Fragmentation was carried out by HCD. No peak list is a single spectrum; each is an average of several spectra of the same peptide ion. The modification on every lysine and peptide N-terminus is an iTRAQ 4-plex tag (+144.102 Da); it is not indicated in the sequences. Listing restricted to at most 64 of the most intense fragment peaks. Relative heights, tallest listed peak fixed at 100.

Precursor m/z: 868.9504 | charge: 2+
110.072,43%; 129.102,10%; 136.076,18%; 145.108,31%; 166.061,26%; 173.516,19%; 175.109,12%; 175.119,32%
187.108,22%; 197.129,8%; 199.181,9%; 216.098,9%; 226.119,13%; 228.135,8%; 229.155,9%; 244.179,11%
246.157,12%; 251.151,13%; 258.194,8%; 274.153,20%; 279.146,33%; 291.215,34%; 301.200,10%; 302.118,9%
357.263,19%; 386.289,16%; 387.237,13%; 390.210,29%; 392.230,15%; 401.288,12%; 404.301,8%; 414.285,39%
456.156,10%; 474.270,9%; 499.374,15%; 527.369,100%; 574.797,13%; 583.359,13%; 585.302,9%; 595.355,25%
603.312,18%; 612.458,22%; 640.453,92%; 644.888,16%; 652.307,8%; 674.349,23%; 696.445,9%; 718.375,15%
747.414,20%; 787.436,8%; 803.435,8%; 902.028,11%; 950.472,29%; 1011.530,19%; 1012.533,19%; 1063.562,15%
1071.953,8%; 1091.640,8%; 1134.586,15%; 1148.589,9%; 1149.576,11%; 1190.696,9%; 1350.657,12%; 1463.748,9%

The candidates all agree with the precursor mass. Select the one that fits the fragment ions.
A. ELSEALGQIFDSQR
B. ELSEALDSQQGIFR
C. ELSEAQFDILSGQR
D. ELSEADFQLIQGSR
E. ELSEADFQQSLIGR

Choose A, ELSEALGQIFDSQR. Matched b and y fragment ions: 14 for A, 12 for B, 10 for C, 10 for D and 10 for E.

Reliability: confident
Fragment ions: y1 175.119 | tag ion 145.108 | y8 950.472 | y3 390.210 | b5 674.349 | b1 274.153 | b4 603.312 | y10 1134.586 | y9 1063.562 | b2 387.237 | a1 246.157 | y12 1350.657 | b3 474.270 | y13 1463.748 | b4-H2O 585.302 | b6 787.436 | y5 652.307